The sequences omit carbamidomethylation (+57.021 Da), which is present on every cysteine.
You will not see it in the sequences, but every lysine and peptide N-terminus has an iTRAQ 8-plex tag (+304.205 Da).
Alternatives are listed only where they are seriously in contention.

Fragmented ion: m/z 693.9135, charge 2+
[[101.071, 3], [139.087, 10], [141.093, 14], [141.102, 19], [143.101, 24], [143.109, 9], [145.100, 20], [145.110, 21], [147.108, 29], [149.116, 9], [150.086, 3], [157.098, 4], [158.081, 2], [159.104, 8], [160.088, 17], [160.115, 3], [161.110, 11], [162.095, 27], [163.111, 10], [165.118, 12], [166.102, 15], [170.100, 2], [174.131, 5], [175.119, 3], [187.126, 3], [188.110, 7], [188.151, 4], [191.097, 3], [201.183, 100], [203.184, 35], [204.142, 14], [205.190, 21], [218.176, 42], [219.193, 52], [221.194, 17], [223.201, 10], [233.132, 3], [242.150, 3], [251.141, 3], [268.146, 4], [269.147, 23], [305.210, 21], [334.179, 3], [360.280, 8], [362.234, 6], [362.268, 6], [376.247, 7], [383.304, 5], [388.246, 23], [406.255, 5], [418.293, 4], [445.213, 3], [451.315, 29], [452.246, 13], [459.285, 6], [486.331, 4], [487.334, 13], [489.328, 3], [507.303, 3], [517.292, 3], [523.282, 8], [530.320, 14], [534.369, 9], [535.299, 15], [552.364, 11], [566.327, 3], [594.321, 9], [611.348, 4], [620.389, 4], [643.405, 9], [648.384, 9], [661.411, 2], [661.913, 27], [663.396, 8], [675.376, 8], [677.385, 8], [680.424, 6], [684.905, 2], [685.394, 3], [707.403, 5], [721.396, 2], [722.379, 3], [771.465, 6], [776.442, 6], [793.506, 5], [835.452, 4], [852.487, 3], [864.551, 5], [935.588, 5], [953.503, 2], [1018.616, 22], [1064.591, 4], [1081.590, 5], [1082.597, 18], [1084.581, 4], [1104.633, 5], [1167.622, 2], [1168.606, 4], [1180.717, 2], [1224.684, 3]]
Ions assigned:
m/z 101.071: imm(Q)
m/z 305.210: tag ion
m/z 388.246: y4-H2O++
m/z 451.315: y1
m/z 452.246: b1
m/z 459.285: y6-H2O++
m/z 523.282: b2
m/z 530.320: b3-CH4SO
m/z 552.364: y2
m/z 566.327: a3
m/z 594.321: b3
m/z 643.405: b4-CH4SO
m/z 661.913: parent-CH4SO++
m/z 663.396: y3-NH3
m/z 680.424: y3
m/z 684.905: parent-H2O++
m/z 685.394: parent-NH3++
m/z 707.403: b4
m/z 771.465: b5-CH4SO
m/z 793.506: y4
m/z 835.452: b5
m/z 864.551: y5
m/z 935.588: y6
Match: M(ox)AAIQTK, probability 0.90
Elemental formula: C46[13C]14H107N15[15N]2O17S; Monoisotopic mass: 1385.8162 Da; Precursor mass error: -2.7 ppm; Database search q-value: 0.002; Protein match: Transcription termination/antitermination protein NusA (nusA, B0JU69); Observed mass: 1385.812 Da

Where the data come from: Organism of origin: Microcystis aeruginosa. Sample conditions: strain: FACHB-905; material: cells; medium: BG-11 with varied phosphorus; time: 7 days; mixed conditions: phosphorus 5.4 mg/L (2 replicates), 0.054 mg/L (3 replicates), 0 mg/L (3 replicates); fraction: SCX fraction 8. The proteins were cleaved with trypsin. Data were collected with HCD fragmentation on Q Exactive HF.